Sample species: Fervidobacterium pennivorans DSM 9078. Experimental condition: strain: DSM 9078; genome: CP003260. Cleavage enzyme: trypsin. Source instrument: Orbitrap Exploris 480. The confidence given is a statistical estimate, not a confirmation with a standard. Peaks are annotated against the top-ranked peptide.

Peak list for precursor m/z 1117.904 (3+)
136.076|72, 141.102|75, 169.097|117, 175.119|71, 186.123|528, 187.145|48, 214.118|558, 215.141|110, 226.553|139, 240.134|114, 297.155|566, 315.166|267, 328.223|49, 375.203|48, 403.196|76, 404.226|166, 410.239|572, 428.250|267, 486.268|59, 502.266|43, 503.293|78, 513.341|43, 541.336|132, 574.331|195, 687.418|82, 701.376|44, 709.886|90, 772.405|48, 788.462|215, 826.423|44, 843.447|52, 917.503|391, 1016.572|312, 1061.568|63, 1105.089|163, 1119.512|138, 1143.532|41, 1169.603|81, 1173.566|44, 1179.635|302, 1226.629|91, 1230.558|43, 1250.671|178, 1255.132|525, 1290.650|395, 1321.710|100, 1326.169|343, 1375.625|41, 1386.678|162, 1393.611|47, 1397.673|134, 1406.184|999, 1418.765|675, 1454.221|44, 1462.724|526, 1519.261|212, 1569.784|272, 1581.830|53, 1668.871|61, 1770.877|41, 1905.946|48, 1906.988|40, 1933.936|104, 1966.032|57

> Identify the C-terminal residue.
Arginine, i.e. R.

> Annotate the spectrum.
y(1) +R at 175.119; y(4) +GAT at 404.226; y(5) +V at 503.293; y(6) +A at 574.331; y(7) +I at 687.418; y(8) +T at 788.462; y(9) +E at 917.503; y(10) +V at 1016.572; y(11) +Y at 1179.635; y(12) +A at 1250.671; y(13) +A at 1321.710; y(14) +P at 1418.765; y(14)^2+ at 709.886; y(15) +Y at 1581.830; y(16) +S at 1668.871; y(19) +PSL at 1966.032; y(20)^2+ +R at 1061.568; y(21)^2+ +S at 1105.089; y(22)^2+ +E at 1169.603; y(23)^2+ +N at 1226.629; y(24)^2+ +G at 1255.132; y(25)^2+ +A at 1290.650; y(26)^2+ +A at 1326.169; y(27)^2+ +C[+57.0215] at 1406.184; y(28)^2+ +I at 1462.724; y(29)^2+ +L at 1519.261; y(30)^2+ +T at 1569.784; b(2) +NV at 214.118; b(3) +T at 315.166; b(4) +L at 428.250; b(5) +I at 541.336; b(6) +C[+57.0215] at 701.376; b(7) +A at 772.405; b(8) +A at 843.447; b(11) +GNE at 1143.532; b(12) +S at 1230.558; b(13) +R at 1386.678; b(17) at 1770.877; b(18) +Y at 1933.936; y(5)-NH3 at 486.268; y(27)-NH3^2+ at 1397.673; y(28)-NH3^2+ at 1454.221; b(3)-H2O at 297.155; b(4)-H2O at 410.239; b(8)-NH3 at 826.423; a(2) at 186.123; a(5) at 513.341; a(18) at 1905.946; int(PA-CO) at 141.102; int(PA) at 169.097; int(PAA) at 240.134; int(TLI) at 328.223; int(YPAA) at 403.196; int(PAAYV) at 502.266; imm Y at 136.076

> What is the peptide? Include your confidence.
NVTLIC[+57.0215]AAGNESRPSLSYPAAYVETIAVGATR, very high, 99%

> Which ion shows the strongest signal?
The ion y(27)^2+ accounts for m/z 1406.184: the last 27 residues (CAAGNESRPSLSYPAAYVETIAVGATR), charge 2+.

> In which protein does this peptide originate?
Subtilisin-like serine protease (Ferpe_1165, H9UCM0), residues 275 to 306.

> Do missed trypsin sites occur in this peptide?
No missed cleavages.